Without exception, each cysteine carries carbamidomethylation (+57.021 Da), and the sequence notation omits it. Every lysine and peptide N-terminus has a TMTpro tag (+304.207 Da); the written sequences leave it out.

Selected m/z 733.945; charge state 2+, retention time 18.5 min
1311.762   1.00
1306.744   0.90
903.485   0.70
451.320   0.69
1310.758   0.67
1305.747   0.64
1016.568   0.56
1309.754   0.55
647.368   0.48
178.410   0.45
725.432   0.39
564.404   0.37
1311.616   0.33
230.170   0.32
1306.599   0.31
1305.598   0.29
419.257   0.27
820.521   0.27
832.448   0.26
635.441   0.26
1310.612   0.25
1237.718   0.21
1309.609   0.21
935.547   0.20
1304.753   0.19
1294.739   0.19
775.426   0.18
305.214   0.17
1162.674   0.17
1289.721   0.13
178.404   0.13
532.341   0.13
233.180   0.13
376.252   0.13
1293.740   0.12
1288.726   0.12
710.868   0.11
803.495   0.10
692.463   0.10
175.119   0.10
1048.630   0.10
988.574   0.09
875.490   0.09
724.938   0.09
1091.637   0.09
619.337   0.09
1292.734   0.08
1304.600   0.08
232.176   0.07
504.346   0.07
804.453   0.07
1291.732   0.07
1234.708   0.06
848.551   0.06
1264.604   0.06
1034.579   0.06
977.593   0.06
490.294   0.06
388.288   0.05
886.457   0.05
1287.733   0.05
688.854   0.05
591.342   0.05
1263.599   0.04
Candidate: NIDQQIK - high, 85%
Modifications: only the fixed ones; Elemental formula: C52[13C]14H113N13[15N]4O19
Assigned peaks: 451.320 y1; 564.404 y2; 692.463 y3; 820.521 y4; 935.547 y5; 1048.630 y6; 419.257 b1; 532.341 b2; 647.368 b3; 775.426 b4; 903.485 b5; 1016.568 b6; 803.495 y4-NH3; 886.457 b5-NH3; 504.346 a2; 875.490 a5; 988.574 a6; 724.938 prec-H2O++; 725.432 prec-NH3++; 305.214 cleaved tag

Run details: Sample species: Homo sapiens. Sample details: strain: HCT116; material: cell lysate; extract: soluble fraction after 48-58 °C heat gradient; multiplexed treatments: water control, O-acetyl-ADP-ribose, ADP-ribose, nicotinamide, NAD, AMP (1 mM each). Cleavage enzyme: trypsin. The measurements used Orbitrap Fusion Lumos as the mass spectrometer and HCD for fragmentation.